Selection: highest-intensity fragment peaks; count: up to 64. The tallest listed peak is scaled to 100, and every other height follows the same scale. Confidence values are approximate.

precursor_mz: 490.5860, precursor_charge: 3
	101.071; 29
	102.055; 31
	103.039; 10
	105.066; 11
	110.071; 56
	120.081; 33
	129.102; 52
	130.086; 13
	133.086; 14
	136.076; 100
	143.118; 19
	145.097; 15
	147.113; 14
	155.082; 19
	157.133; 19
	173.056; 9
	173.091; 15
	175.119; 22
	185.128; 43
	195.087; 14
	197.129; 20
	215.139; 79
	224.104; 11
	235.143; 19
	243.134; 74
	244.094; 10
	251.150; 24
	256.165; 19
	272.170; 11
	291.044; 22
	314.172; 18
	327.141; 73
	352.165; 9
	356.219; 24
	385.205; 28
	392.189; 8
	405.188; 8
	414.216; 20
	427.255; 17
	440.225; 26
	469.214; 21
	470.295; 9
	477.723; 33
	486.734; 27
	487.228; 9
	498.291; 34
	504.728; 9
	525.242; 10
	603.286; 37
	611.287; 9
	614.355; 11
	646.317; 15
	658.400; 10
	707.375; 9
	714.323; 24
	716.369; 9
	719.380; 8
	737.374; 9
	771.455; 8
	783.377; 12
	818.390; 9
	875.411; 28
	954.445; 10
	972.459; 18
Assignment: LELAAPGSQYLHGN
Posterior probability: 99%
Molecular formula: C65H100N18O21
Theoretical neutral mass: 1468.7310 Da
Share of listed intensity explained: 65%
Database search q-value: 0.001
Measured neutral mass: 1468.736 Da
Specificity: one end was not made by the enzyme
Order not shown by the fragments: L1-E2, S8-Q9, H12-N14
Fragment ions: 136.076 imm Y | 215.139 a2 | 243.134 b2 | 327.141 y3 | 110.071 imm H | 185.128 internal-LA | 603.286 y5 | 498.291 b5 | 477.723 y9-H2O 2+ | 102.055 imm E | 101.071 imm Q | 875.411 y8 | 486.734 y9 2+ | 440.225 y4 | 356.219 b3 | 714.323 y6-NH3 | 251.150 internal-LH | 414.216 internal-YLH | 256.165 internal-LAA | 157.133 internal-LA-CO | 155.082 internal-PG | 314.172 internal-ELA | 972.459 y9 | 427.255 b4 | 646.317 internal-PGSQYL | 195.087 internal-HG | 954.445 y9-H2O | 818.390 y7 | 470.295 a5 | 173.056 y2-NH3

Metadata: The sample was taken from Saccharomyces cerevisiae. Experimental condition: material: mitochondria. Digested with trypsin. Source instrument: Orbitrap Exploris 480.